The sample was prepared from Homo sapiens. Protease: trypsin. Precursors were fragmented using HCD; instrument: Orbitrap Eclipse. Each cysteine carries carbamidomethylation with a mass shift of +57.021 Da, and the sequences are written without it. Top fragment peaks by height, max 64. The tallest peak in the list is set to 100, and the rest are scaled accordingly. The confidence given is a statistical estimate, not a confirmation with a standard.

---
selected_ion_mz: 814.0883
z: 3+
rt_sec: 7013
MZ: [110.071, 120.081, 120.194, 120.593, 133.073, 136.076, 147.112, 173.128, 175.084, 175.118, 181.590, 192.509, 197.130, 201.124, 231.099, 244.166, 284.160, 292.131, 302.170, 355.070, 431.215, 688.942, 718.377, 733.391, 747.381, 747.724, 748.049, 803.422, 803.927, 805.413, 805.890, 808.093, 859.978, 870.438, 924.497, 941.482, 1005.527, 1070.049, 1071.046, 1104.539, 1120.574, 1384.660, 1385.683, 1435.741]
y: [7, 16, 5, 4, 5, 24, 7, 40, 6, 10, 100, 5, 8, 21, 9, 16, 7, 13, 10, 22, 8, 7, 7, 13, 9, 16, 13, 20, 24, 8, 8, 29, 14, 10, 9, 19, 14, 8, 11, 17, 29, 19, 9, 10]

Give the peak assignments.
m/z 175.118: y1 +R
m/z 733.391: y7
m/z 870.438: y8 +H
m/z 941.482: y9 +A
m/z 1104.539: y10 +Y
m/z 1435.741: y13 +FAI
m/z 718.377: y13++
m/z 803.422: y15++ +AV
m/z 859.978: y16++ +I
m/z 1070.049: y19++ +EYQ
m/z 1120.574: y20++ +T
m/z 747.381: y20+++
m/z 201.124: b2 +SL
m/z 302.170: b3 +T
m/z 431.215: b4 +E
m/z 1005.527: b9
m/z 284.160: b3-H2O
m/z 173.128: a2
m/z 808.093: precursor-H2O+++
m/z 231.099: internal-TE
m/z 292.131: internal-YQ
m/z 110.071: immonium H
m/z 120.081: immonium F
m/z 136.076: immonium Y
m/z 803.927: y15++ isotope

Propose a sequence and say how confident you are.
SLTEYQIAVFAIYAHTASEGLR [0.99]